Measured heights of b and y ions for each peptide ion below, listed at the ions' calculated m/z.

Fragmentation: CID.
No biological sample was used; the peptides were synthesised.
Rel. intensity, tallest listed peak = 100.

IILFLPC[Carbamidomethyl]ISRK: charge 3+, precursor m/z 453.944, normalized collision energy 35
(227.175 9%) b2+
(340.259 1%) b3+
(437.252 1%) y7++
(510.787 6%) y8++
(567.329 100%) y9++
(623.871 4%) y10++

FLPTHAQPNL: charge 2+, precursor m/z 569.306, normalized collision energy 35
(246.145 3%) y2+
(261.160 11%) b2+
(343.198 78%) y3+
(439.230 49%) y8++
(446.737 3%) b8++
(471.256 2%) y4+
(495.772 2%) y9++
(503.759 18%) b9++
(542.293 1%) y5+
(596.319 1%) b5+
(667.356 3%) b6+
(795.415 100%) b7+
(877.453 45%) y8+
(892.468 1%) b8+

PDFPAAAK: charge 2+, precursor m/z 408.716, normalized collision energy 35
(147.113 5%) y1+
(213.087 60%) b2+
(218.150 5%) y2+
(289.187 3%) y3+
(302.676 2%) y6++
(360.224 30%) y4+
(457.277 66%) y5+
(528.245 2%) b5+
(599.282 5%) b6+
(604.345 100%) y6+
(670.320 6%) b7+
(719.372 50%) y7+

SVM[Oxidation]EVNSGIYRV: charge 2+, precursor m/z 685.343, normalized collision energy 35
(274.187 11%) y2+
(334.143 5%) b3+
(437.251 41%) y3+
(463.186 12%) b4+
(550.335 8%) y4+
(562.254 22%) b5+
(592.292 100%) y10++
(607.356 19%) y5+
(626.803 66%) b11++
(641.827 2%) y11++
(676.297 6%) b6+
(694.388 22%) y6+
(763.329 8%) b7+
(808.431 65%) y7+
(820.351 3%) b8+
(907.500 16%) y8+
(933.435 14%) b9+
(1036.542 18%) y9+
(1096.498 8%) b10+
(1183.578 7%) y10+

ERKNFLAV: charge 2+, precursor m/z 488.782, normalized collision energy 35
(189.123 35%) y2+
(286.151 40%) b2+
(302.207 12%) y3+
(338.182 4%) b5++
(394.724 29%) b6++
(414.246 13%) b3+
(424.261 92%) y7++
(430.243 100%) b7++
(449.276 6%) y4+
(528.289 13%) b4+
(675.357 25%) b5+
(691.414 6%) y6+
(788.441 77%) b6+
(859.478 8%) b7+

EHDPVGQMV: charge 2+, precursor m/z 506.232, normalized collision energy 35
(249.127 63%) y2+
(267.109 3%) b2+
(318.143 2%) b6++
(377.185 6%) y3+
(382.136 14%) b3+
(434.207 71%) y4+
(441.711 4%) y8++
(447.692 100%) b8++
(479.188 3%) b4+
(533.275 1%) y5+
(578.257 42%) b5+
(630.328 6%) y6+
(635.278 7%) b6+
(745.355 22%) y7+
(763.337 95%) b7+
(894.377 27%) b8+

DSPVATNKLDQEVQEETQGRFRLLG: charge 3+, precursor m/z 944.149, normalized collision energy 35
(399.187 3%) b4+
(470.225 5%) b5+
(524.307 8%) y9++
(571.272 5%) b6+
(588.828 10%) y10++
(605.377 5%) y5+
(717.378 5%) y12++
(766.913 21%) y13++
(831.434 10%) y14++
(895.463 85%) y15++
(926.494 15%) b9+
(952.977 31%) y16++
(1009.519 85%) y17++
(1041.521 10%) b10+
(1047.606 3%) y9+
(1073.566 41%) y18++
(1113.535 8%) b20++
(1130.588 64%) y19++
(1181.111 100%) y20++
(1216.630 97%) y21++
(1266.164 23%) y22++
(1314.691 15%) y23++

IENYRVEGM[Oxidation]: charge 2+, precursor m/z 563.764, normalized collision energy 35
(166.053 9%) y1+
(223.075 29%) y2+
(243.134 35%) b2+
(304.147 1%) y5++
(352.117 9%) y3+
(357.177 10%) b3+
(442.700 9%) y7++
(451.186 14%) y4+
(452.730 3%) b7++
(481.241 4%) b8++
(507.221 20%) y8++
(520.240 8%) b4+
(607.287 20%) y5+
(676.341 17%) b5+
(770.350 20%) y6+
(775.410 30%) b6+
(884.393 100%) y7+
(904.452 66%) b7+
(961.474 24%) b8+
(1013.436 9%) y8+

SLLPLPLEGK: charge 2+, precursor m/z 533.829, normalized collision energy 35
(201.123 17%) b2+
(314.207 28%) b3+
(377.229 10%) y7++
(433.771 40%) y8++
(524.344 2%) b5+
(543.314 4%) y5+
(753.451 100%) y7+
(866.535 11%) y8+

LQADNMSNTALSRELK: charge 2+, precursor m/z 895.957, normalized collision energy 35
(313.187 9%) b3+
(389.239 19%) y3+
(428.214 9%) b4+
(459.274 6%) y8++
(516.296 3%) y9++
(542.257 6%) b5+
(545.341 19%) y4+
(559.812 6%) y10++
(625.332 9%) y11++
(632.373 56%) y5+
(673.297 31%) b6+
(682.354 100%) y12++
(701.841 12%) b13++
(739.867 12%) y13++
(745.457 41%) y6+
(760.329 6%) b7+
(766.362 47%) b14++
(775.386 75%) y14++
(816.494 41%) y7+
(822.904 34%) b15++
(839.415 28%) y15++
(874.372 41%) b8+
(917.541 19%) y8+
(975.420 12%) b9+
(1031.584 31%) y9+
(1046.457 6%) b10+
(1118.616 69%) y10+
(1159.541 9%) b11+
(1246.573 3%) b12+
(1249.657 25%) y11+
(1363.700 38%) y12+
(1402.674 12%) b13+
(1478.727 16%) y13+
(1531.717 50%) b14+
(1549.764 34%) y14+
(1644.801 22%) b15+

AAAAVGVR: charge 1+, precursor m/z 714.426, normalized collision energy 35
(214.119 21%) b3+
(274.187 9%) y2+
(285.156 99%) b4+
(331.209 16%) y3+
(384.224 66%) b5+
(430.277 31%) y4+
(441.246 100%) b6+
(501.314 27%) y5+
(540.314 33%) b7+
(572.352 20%) y6+
(643.389 11%) y7+